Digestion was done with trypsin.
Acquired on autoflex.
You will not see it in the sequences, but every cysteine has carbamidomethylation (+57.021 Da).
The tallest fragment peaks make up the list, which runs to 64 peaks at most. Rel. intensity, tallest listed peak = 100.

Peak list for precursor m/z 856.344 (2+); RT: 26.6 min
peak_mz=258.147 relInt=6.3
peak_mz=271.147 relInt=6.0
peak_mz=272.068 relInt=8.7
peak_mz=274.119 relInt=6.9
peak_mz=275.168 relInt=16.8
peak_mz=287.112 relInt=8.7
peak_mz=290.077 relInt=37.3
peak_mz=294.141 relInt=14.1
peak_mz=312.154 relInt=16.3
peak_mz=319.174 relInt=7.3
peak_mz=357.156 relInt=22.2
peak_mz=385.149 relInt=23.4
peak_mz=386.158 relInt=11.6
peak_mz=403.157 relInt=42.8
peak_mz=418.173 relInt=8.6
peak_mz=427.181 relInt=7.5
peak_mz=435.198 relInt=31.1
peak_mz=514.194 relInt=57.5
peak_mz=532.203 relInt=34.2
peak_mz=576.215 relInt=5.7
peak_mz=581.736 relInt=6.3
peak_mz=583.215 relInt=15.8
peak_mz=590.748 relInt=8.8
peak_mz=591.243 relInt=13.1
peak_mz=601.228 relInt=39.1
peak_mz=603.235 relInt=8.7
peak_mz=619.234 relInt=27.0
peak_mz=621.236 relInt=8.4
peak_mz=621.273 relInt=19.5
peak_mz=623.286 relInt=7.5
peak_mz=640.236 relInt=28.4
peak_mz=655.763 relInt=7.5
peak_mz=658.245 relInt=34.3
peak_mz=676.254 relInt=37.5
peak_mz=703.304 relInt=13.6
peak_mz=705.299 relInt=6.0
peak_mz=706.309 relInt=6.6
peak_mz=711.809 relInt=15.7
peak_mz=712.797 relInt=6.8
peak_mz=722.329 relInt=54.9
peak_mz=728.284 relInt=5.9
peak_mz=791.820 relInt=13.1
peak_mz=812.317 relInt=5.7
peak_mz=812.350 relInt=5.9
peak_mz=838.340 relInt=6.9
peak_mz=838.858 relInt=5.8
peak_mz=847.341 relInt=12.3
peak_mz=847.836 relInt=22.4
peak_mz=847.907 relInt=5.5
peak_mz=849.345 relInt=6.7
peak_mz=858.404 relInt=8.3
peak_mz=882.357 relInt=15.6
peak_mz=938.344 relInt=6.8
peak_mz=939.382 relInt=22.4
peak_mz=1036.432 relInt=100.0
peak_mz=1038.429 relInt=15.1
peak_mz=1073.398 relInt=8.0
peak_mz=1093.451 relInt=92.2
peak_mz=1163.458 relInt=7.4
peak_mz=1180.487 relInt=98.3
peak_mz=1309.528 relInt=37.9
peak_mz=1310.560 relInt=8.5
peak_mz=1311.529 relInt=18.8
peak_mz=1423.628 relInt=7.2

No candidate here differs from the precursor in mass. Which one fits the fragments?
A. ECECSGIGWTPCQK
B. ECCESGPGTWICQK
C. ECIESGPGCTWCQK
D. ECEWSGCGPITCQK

Choice C (ECIESGPGCTWCQK). Totals of matched b and y ions: 5 for A, 5 for B, 18 for C and 5 for D.

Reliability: 0.99
Explained peaks:
258.147: y(2)-NH3
272.068: b(2)-H2O
274.119: int CI
275.168: y(2)
290.077: b(2)
385.149: b(3)-H2O
403.157: b(3)
418.173: y(3)-NH3
435.198: y(3)
514.194: b(4)-H2O
532.203: b(4)
581.736: y(10)-H2O++
590.748: y(10)++
591.243: a(5)
601.228: b(5)-H2O
619.234: b(5)
621.273: y(4)
658.245: b(6)-H2O
676.254: b(6)
703.304: y(12)-NH3++
705.299: y(5)-NH3
711.809: y(12)++
722.329: y(5)
791.820: y(13)++
812.317: b(8)-H2O
847.341: prec-H2O++
847.836: prec-NH3++
882.357: y(6)
939.382: y(7)
1036.432: y(8)
1073.398: b(10)-H2O
1093.451: y(9)
1163.458: y(10)-NH3
1180.487: y(10)
1309.528: y(11)